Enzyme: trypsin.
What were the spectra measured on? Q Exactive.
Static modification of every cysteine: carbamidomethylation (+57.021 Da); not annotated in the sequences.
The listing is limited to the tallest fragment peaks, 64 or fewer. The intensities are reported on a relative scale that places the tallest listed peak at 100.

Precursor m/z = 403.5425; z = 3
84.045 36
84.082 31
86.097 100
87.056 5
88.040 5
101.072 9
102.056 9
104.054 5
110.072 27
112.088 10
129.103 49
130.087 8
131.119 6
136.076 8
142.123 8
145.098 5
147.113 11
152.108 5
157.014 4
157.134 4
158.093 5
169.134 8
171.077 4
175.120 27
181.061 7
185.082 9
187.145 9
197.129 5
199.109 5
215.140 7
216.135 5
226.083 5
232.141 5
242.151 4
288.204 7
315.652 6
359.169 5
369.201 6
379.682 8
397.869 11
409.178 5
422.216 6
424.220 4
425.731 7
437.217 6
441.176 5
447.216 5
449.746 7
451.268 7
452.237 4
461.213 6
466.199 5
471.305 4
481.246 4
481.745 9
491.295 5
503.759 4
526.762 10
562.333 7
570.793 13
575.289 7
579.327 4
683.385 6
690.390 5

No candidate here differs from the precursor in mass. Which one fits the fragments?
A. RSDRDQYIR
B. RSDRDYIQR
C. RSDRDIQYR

A = RSDRDQYIR.

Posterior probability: 99%
Identified fragments:
84.045  immonium Q-NH3
86.097  immonium L/I
88.040  immonium D
101.072  immonium Q
112.088  immonium R-NH3
136.076  immonium Y
158.093  y1-NH3
175.120  y1
288.204  y2
315.652  b5(2+)
359.169  b3
379.682  b6(2+)
397.869  precursor-NH3(3+)
425.731  y6(2+)
451.268  y3
461.213  b7(2+)
526.762  y8(2+)
579.327  y4